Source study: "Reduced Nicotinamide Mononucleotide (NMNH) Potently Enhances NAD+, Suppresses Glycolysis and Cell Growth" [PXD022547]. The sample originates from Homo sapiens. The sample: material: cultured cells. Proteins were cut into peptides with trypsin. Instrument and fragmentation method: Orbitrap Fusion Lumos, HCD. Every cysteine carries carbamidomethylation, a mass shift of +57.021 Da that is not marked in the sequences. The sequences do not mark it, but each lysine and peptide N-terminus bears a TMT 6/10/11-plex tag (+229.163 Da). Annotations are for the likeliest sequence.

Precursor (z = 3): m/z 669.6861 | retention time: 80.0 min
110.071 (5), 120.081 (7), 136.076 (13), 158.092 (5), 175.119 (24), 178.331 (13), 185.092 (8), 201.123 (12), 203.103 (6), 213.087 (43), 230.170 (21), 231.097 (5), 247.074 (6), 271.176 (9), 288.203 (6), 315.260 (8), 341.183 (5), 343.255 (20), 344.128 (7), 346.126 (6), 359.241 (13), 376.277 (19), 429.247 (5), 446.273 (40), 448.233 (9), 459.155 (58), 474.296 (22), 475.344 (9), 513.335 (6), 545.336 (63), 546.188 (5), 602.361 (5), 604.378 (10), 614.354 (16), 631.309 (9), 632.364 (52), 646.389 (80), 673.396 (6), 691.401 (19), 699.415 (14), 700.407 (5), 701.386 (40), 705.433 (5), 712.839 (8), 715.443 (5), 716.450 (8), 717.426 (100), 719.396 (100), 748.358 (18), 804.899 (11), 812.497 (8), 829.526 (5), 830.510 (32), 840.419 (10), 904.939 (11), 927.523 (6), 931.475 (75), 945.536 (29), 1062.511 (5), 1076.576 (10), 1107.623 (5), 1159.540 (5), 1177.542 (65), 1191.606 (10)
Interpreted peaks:
158.092 y1-17
175.119 y1
185.092 internal-SP
201.123 internal-TV
213.087 internal-PD
230.170 cleaved tag
247.074 internal-DM
271.176 y2-17
288.203 y2
315.260 a1
343.255 b1
344.128 internal-PDM
359.241 y3
429.247 y4-17
446.273 y4
459.155 internal-PDMD
474.296 b2
545.336 b3
614.354 b4-18
632.364 b4
646.389 y6
691.401 a5
699.415 y7-18
701.386 b5-18
717.426 y7
719.396 b5
812.497 y8-18
830.510 y8
927.523 y9-18
931.475 b7
945.536 y9
1062.511 b8
1076.576 y10
1159.540 b9-18
1177.542 b9
1191.606 y11
Possible identities:
1. IMASSPDMDLATVSALR (firm, 99%)
Residues the ladder does not order: T12-V13